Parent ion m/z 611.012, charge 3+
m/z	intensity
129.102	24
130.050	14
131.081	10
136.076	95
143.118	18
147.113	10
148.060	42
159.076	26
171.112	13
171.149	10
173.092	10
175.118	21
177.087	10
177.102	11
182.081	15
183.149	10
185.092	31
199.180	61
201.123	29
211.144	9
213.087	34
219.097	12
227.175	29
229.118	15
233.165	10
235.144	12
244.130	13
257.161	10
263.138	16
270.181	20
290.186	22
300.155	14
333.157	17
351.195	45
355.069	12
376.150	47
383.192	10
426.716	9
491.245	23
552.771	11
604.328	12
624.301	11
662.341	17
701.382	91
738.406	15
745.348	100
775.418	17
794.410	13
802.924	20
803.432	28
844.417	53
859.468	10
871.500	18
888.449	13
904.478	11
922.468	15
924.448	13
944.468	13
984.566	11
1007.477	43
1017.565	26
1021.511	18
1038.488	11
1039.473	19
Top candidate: LLETFDKLGIPLSEQK
Estimated confidence: 0.99
Modifications: none | Molecular formula: C84H139N19O26 | Calculated mass: 1830.0139 Da | Share of listed intensity explained: 31% | Stretches of unproven order: T4-F5, D6-K7, P11-L12, S13-Q15
Fragment annotation: y6 (701.382) | a2 (199.180) | y6^2+ (351.195) | b2 (227.175) | y14^2+ isotope (803.432) | b9 (1017.565) | y1-H2O (129.102) | y4 (491.245) | y14^2+ (802.924) | y8 (871.500) | y13^2+ (738.406) | y14-NH3^2+ (794.410) | b5 (604.328) | y9 (984.566) | y1 (147.113) | y15^2+ (859.468) | y2-H2O (257.161)

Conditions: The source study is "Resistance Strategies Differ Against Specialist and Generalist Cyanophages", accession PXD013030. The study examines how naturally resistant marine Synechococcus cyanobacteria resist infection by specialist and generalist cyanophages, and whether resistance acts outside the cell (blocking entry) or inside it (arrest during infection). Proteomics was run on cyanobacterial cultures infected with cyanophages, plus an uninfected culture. Sample conditions: organism: Synechococcus; treatment: cyanophage infection. The enzyme used for digestion was trypsin. Acquisition: HCD on Q Exactive.